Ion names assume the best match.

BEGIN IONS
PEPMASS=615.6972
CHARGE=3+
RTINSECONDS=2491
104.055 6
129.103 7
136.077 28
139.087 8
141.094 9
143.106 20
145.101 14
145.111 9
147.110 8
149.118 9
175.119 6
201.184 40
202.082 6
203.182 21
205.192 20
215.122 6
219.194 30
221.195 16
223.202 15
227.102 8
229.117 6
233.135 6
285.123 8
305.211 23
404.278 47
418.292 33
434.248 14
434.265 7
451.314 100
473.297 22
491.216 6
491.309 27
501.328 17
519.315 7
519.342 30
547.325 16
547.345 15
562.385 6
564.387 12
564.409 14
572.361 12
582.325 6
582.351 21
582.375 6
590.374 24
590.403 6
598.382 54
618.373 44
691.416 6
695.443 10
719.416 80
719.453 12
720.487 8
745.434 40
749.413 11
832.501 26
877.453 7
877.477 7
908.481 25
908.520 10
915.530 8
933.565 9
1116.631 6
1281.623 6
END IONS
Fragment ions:
451.314	y1
598.382	y2
404.278	b1
491.309	b2
590.374	b3
719.416	b4
832.501	b5
473.297	b2-18
572.361	b3-18
915.530	b6-18
562.385	a3
305.211	tag ion
Matches:
- (itraq8)-VSVELTNSLFK(itraq8): 99%
Mods: an iTRAQ 8-plex tag on the N-terminus and an iTRAQ 8-plex tag on K11
Molecular formula: C70[13C]14H141N19[15N]2O24
Calculated mass: 1844.0869 Da
Precursor error: -9.3 ppm
Share of listed intensity explained: 38%
Bond coverage: 7 of 10
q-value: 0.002
Protein match: Junction plakoglobin (JUP, A0ABI8A071)
Organism: Felis catus
Measured neutral mass: 1844.070 Da

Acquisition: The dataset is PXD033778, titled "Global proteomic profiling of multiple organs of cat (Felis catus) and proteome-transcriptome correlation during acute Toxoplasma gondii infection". The biological source of the sample is Felis catus. The sample: time: 7 days post-infection. Digestion was done with trypsin. The mass spectrometer used for acquisition was TripleTOF 5600.